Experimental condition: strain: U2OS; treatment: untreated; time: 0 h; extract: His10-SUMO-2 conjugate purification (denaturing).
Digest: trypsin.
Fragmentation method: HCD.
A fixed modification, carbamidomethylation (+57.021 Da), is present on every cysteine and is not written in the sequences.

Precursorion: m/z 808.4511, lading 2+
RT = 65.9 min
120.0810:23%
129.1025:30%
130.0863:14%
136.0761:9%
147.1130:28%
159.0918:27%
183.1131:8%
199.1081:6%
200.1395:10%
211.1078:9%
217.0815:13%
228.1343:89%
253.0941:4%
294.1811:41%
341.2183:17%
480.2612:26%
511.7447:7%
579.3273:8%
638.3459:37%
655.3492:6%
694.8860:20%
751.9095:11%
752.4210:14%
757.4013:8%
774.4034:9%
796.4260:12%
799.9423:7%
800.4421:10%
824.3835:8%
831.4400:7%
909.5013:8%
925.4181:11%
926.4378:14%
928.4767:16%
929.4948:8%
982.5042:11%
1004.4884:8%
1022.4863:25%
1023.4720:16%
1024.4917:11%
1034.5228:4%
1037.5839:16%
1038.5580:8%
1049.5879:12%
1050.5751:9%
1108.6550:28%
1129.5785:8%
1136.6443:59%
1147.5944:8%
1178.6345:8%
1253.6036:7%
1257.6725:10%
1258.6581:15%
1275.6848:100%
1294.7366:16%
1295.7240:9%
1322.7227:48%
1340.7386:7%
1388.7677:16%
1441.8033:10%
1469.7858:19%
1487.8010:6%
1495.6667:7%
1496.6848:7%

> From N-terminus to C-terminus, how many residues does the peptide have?
Peptide length = 13 residues.

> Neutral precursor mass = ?
Neutral mass = 2 × (m/z − 1.00728) = 1614.888 Da.

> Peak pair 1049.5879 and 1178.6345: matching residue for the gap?
The observed gap, 129.0466, agrees with the residue mass of glutamate (E), 129.0426.

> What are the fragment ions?
y1 147.11
y2 294.18
y3 480.26
y4 579.33
y8 1049.59
y9 1178.63
y10 1275.68
y10(2+) 638.35
y11 1388.77
y11(2+) 694.89
y12(2+) 751.91
b2 228.13
b3 341.22
b10 1136.64
b11 1322.72
b12 1469.79
y1-H2O 129.10
y1-NH3 130.09
y10-H2O 1257.67
y10-NH3 1258.66
b2-NH3 211.11
a2 200.14
a10 1108.66
a12 1441.80
p-NH3(2+) 799.94
int(ES) 217.08
imm F 120.08
imm W 159.09
p-NH3(2+) M+1 800.44

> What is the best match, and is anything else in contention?
INLPESRVQVWFK
Estimated confidence: high
Runners-up: nothing close

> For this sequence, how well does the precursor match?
-0.3 ppm, based on a calculated m/z of 808.4514.

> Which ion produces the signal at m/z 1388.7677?
m/z 1388.7677 = y11; the last 11 residues (LPESRVQVWFK), charge 1+.